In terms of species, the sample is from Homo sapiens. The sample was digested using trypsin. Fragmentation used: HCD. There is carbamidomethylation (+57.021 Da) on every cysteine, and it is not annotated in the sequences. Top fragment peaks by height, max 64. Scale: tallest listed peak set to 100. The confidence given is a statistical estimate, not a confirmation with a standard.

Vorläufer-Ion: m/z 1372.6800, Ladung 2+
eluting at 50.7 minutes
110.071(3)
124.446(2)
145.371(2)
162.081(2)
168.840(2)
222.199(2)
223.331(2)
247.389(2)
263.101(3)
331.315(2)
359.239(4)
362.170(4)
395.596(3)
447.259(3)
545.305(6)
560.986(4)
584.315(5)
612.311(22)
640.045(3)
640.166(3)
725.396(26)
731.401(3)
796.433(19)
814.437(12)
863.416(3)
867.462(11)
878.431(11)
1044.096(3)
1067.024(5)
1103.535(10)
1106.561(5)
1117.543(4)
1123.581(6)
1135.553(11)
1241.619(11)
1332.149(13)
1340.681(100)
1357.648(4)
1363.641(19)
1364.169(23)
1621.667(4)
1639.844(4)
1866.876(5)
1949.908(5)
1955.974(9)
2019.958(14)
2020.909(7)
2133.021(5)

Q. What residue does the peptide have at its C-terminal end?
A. Arginine [R].

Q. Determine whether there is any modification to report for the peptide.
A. Yes, the peptide bears oxidation on M17.

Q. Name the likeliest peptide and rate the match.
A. FDVIHLAAQQTYNHLDM(ox)SVGEALR (99%)

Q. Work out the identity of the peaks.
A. 110.071 is imm H, 263.101 is b2, 359.239 is y3, 362.170 is b3, 545.305 is y5, 584.315 is a5, 612.311 is b5, 725.396 is b6, 731.401 is y7, 796.433 is b7, 814.437 is y8-CH4SO, 867.462 is b8, 878.431 is y8, 1067.024 is y19++, 1106.561 is y10, 1123.581 is b10, 1135.553 is y20++, 1241.619 is y22++, 1340.681 is prec-CH4SO++, 1357.648 is y12, 1364.169 is prec-NH3++, 2019.958 is y18, 2133.021 is y19

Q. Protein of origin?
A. 5'-AMP-activated protein kinase subunit gamma-3 (PRKAG3, Q9UGI9), residues 399 to 422.